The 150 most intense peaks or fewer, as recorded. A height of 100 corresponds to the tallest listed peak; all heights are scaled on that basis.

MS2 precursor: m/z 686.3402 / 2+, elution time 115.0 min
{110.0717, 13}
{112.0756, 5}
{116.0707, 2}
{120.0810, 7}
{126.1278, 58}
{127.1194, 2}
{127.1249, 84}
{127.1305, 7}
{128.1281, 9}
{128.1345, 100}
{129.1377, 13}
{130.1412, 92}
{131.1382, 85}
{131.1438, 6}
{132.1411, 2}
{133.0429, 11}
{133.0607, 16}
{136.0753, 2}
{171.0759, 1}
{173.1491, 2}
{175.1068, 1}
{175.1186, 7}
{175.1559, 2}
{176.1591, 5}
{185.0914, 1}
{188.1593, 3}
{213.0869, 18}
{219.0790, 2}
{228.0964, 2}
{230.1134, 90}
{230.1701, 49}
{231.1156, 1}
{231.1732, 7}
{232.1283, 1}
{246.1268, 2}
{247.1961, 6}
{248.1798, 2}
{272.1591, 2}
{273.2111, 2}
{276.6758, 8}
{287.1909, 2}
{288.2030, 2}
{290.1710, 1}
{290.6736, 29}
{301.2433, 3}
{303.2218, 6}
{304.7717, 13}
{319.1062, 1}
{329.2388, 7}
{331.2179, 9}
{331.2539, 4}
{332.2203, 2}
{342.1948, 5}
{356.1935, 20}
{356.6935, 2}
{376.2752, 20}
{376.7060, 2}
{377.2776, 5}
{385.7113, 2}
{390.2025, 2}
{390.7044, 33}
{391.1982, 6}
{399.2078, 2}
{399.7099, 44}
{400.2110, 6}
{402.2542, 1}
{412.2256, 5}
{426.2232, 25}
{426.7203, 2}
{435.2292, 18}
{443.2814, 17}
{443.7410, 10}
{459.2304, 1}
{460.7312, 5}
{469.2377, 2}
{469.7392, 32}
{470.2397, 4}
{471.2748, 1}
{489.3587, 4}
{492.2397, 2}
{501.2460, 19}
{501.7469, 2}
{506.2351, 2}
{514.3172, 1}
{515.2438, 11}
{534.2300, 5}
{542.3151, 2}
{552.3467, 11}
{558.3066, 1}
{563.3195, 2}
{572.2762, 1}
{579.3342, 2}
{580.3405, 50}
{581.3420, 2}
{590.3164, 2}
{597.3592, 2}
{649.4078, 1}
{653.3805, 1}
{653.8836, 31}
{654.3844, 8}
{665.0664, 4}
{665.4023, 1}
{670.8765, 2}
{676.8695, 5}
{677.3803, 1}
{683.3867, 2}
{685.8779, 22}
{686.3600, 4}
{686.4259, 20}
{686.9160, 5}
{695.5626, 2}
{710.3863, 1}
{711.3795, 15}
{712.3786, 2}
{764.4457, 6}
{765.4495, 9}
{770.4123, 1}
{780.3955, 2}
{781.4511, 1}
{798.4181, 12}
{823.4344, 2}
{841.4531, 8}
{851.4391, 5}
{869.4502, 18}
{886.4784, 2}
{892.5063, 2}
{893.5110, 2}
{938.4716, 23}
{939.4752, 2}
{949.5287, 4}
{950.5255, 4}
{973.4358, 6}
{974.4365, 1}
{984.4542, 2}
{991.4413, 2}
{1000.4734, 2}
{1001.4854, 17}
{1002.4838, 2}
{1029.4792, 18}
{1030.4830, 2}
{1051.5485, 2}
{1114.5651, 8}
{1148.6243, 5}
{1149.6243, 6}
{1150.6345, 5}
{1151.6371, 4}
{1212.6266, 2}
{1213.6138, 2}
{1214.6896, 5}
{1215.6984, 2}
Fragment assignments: immonium H = 110.0717; tag reporter = 126.1278; tag reporter = 127.1194; tag reporter = 127.1249; tag reporter = 127.1305; tag reporter = 128.1281; tag reporter = 128.1345; tag reporter = 129.1377; tag reporter = 130.1412; tag reporter = 131.1382; tag reporter = 131.1438; tag reporter iso1 = 132.1411; immonium C(cam) = 133.0429; y1 = 133.0607; y2-NH3 = 213.0869; MS internal = 219.0790; y2 = 230.1134; intact tag = 230.1701; y2 iso1 = 231.1156; intact tag iso1 = 231.1732; a1 = 301.2433; SAC[Carbamidomethyl] internal = 319.1062; b1 = 329.2388; b5-H2O 2+ = 390.7044; b5-NH3 2+ = 391.1982; b5 2+ = 399.7099; b5 2+ iso1 = 400.2110; b6-H2O 2+ = 426.2232; b6 2+ = 435.2292; b2 = 443.2814; b7-H2O 2+ = 506.2351; b7 2+ = 515.2438; a3 = 552.3467; b3-NH3 = 563.3195; b3 = 580.3405; b3 iso1 = 581.3420; a4 = 683.3867; b4 = 711.3795; b4 iso1 = 712.3786; a5 = 770.4123; b5-H2O = 780.3955; b5 = 798.4181; a6 = 841.4531; b6-H2O = 851.4391; b6 = 869.4502; a7 = 1001.4854; a7 iso1 = 1002.4838; b7 = 1029.4792; b7 iso1 = 1030.4830
Interpretation: [TMT6plex]-VNHMSAC[Carbamidomethyl]IPN
How sure: high, 99%
Molecular formula: C54[13C]4H95N16[15N]O17S2
Precursor error: +1.5 ppm
Explained intensity: 66%
From protein: Prohormone-3 neuropeptide (V5TCE1)
Residues: 169-178

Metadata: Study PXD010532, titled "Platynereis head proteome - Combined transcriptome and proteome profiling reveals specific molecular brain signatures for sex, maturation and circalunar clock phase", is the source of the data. Origin (species): Platynereis dumerilii. The sample: material: head; time: immature; mixed in run: new moon and free-running full moon, immature heads. Cleaved with trypsin. Which instrument and fragmentation? Q Exactive and HCD.